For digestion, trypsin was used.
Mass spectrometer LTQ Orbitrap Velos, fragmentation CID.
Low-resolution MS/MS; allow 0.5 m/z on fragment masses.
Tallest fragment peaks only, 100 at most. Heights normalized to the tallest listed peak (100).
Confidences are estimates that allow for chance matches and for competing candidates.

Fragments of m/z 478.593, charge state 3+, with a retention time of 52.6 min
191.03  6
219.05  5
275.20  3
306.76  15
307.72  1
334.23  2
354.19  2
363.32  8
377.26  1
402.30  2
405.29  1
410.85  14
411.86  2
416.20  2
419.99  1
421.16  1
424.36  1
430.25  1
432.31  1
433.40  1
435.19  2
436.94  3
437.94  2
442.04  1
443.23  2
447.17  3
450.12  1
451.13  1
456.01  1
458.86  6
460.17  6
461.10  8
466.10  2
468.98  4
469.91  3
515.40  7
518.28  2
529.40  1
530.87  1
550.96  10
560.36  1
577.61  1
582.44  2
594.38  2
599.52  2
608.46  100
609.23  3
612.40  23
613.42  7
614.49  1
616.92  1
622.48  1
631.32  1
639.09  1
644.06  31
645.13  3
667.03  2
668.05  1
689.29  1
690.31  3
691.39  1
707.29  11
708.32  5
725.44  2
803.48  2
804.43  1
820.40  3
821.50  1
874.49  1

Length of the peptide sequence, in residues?
The peptide has 13 residues.

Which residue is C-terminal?
Lysine [K].

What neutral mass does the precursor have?
It comes to 1432.757 Da, via (m/z − 1.00728) × 3.

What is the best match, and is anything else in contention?
FADAILNEIGDKK
Confidence: high, 99%
Other possibilities: none in contention

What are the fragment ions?
275.20 -> y2 | 447.17 -> y4 | 803.48 -> y7 | 458.86 -> y8++ | 515.40 -> y9++ | 550.96 -> y10++ | 608.46 -> y11++ | 644.06 -> y12++ | 219.05 -> b2 | 334.23 -> b3 | 518.28 -> b5 | 191.03 -> a2 | 804.43 -> y7 iso1

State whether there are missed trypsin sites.
1 missed: after K12.

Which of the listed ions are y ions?
y2, y4, y7, y8, y9, y10, y11 and y12.

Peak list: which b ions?
b2, b3 and b5.

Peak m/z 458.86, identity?
mz=458.86; ion=y8++; description=the last 8 residues (LNEIGDKK), charge 2+